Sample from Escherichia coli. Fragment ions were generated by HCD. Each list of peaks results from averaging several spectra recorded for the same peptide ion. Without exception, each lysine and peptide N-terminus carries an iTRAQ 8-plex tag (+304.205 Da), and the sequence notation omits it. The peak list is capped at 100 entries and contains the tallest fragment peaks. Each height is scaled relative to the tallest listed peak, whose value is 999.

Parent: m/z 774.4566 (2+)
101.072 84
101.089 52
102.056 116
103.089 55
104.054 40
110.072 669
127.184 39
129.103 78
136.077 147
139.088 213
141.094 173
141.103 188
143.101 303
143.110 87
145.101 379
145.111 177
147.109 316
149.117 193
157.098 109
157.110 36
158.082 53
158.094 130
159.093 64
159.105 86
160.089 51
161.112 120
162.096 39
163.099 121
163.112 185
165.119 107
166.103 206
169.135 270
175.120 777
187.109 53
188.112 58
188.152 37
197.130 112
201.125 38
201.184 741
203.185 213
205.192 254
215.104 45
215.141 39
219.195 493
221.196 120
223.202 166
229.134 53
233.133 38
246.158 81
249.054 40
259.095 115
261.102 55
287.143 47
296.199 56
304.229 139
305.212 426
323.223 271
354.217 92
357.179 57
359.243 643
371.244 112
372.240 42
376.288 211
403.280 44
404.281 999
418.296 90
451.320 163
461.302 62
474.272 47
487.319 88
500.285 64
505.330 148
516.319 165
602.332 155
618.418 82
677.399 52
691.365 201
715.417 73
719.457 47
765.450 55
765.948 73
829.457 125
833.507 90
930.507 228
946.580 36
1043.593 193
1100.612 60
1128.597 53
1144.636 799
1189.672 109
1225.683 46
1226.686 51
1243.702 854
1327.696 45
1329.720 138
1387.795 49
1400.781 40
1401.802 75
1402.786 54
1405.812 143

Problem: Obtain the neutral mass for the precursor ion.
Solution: With 1.00728 as the proton mass, (m/z − 1.00728) × 2 = 1546.899 Da.

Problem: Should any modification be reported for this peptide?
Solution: Modifications to report: none.

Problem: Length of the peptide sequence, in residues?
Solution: Residues: 12.

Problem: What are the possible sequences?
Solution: VTLTNLGADIAR
Reliability: 0.99
Could also be: -

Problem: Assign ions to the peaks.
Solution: 157.110 [y1-18] | 158.094 [y1-17] | 175.120 [y1] | 229.134 [y2-17] | 246.158 [y2] | 305.212 [tag ion] | 357.179 [internal LGAD] | 359.243 [y3] | 376.288 [a1] | 404.281 [b1] | 474.272 [y4] | 487.319 [b2-18] | 505.330 [b2] | 602.332 [y6] | 618.418 [b3] | 715.417 [y7] | 719.457 [b4] | 765.450 [prec-18^2+] | 765.948 [prec-17^2+] | 829.457 [y8] | 833.507 [b5] | 930.507 [y9] | 946.580 [b6] | 1043.593 [y10] | 1144.636 [y11] | 1189.672 [b9]

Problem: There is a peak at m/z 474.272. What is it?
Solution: The identity of the m/z 474.272 peak is y4: the last 4 residues (DIAR), charge 1+.

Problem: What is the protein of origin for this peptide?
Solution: AsmA family protein YicH (yicH, P31433), residues 194 to 205.

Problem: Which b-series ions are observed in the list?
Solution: b1, b2, b3, b4, b5, b6 and b9.